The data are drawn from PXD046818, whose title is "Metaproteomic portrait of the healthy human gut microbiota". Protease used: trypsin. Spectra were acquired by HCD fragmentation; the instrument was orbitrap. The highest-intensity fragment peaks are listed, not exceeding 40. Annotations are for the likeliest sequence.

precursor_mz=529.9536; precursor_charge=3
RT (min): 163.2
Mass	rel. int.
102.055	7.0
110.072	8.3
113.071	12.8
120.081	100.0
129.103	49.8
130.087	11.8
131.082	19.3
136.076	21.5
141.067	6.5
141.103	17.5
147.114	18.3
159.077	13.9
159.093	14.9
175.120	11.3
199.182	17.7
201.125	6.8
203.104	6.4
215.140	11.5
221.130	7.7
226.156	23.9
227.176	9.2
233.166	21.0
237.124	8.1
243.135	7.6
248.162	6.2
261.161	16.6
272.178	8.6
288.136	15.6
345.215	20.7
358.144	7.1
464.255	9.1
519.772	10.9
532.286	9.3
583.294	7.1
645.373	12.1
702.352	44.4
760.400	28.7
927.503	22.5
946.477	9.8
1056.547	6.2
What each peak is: 102.055 [imm(E)]; 120.081 [imm(F)]; 129.103 [y1-H2O]; 130.087 [y1-NH3]; 131.082 [a2]; 141.067 [b2-H2O]; 147.114 [y1]; 159.077 [b2]; 199.182 [internal-LI-CO]; 215.140 [internal-IE-CO]; 226.156 [internal-PK]; 227.176 [internal-LI]; 233.166 [internal-FL-CO]; 243.135 [internal-IE]; 248.162 [y2]; 261.161 [internal-FL]; 288.136 [b3-H2O]; 345.215 [y3]; 358.144 [internal-PME]; 464.255 [y8^2]; 519.772 [y9-H2O^2]; 583.294 [internal-PKPME]; 702.352 [y6]; 927.503 [y8]; 1056.547 [y9]
Rank 1: GTFLIEPKPMEPTK
Probability correct: 99%
Modifications: none
Formula: C73H118N16O21S
Precursor mass error: +0.7 ppm
Intensity explained: 72%
Backbone bonds with an ion: 7 of 13
Order not shown by the fragments: G1-T2, F3-I5, P7-K8, P9-E11